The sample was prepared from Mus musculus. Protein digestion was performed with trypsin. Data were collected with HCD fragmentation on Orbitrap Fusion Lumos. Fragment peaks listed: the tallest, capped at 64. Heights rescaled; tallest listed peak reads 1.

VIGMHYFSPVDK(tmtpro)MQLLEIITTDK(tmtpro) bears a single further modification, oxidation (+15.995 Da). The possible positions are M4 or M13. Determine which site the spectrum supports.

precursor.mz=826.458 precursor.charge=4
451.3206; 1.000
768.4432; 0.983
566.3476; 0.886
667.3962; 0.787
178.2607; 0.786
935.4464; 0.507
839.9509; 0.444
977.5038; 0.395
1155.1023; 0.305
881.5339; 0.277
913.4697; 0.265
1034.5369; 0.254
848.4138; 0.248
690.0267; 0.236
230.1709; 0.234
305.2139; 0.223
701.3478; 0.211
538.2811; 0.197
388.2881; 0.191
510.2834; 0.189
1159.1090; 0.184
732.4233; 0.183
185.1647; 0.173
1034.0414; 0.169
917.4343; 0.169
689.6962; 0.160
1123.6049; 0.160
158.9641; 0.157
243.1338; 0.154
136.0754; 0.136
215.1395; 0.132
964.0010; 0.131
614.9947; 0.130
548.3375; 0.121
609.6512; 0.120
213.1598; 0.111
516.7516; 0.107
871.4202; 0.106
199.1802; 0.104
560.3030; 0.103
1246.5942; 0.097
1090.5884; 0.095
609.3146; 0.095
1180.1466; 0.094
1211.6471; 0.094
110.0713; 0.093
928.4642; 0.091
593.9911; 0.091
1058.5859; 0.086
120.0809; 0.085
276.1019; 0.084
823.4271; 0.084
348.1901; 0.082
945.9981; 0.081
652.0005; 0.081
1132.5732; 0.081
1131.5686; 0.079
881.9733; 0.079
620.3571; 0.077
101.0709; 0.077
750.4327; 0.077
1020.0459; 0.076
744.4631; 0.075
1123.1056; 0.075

The site turns out to be M13: VIGMHYFSPVDK(tmtpro)M(ox)QLLEIITTDK(tmtpro). The assignment to M13 agrees with b12^2+ at 839.9509, b7 at 848.4138 and b8 at 935.4464, while the assignment to M4 does not.

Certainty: 0.99
Ions assigned: [(101.0709, "Imm-Q"), (110.0713, "Imm-H"), (120.0809, "Imm-F"), (136.0754, "Imm-Y"), (185.1647, "a2"), (213.1598, "b2"), (215.1395, "IT internal"), (243.1338, "LE internal"), (276.1019, "M(ox)Q internal"), (305.2139, "cleaved tag"), (451.3206, "y1"), (510.2834, "a5"), (516.7516, "b9^2+"), (538.2811, "b5"), (548.3375, "y2-H2O"), (560.3030, "b12^3+"), (566.3476, "y2"), (609.3146, "b13^3+"), (609.6512, "b13^3+ M+1"), (652.0005, "b14^3+"), (667.3962, "y3"), (689.6962, "b15^3+"), (690.0267, "b15^3+ M+1"), (701.3478, "b6"), (744.4631, "PVDK(tmtpro) internal"), (750.4327, "y4-H2O"), (768.4432, "y4"), (823.4271, "DK(tmtpro)M(ox)Q internal"), (839.9509, "b12^2+"), (848.4138, "b7"), (881.5339, "y5"), (913.4697, "b13^2+"), (917.4343, "b8-H2O"), (935.4464, "b8"), (977.5038, "b14^2+"), (1034.0414, "b15^2+"), (1034.5369, "b15^2+ M+1"), (1090.5884, "b16^2+"), (1131.5686, "b10"), (1132.5732, "b10 M+1"), (1155.1023, "b17^2+"), (1211.6471, "b18^2+"), (1246.5942, "b11")]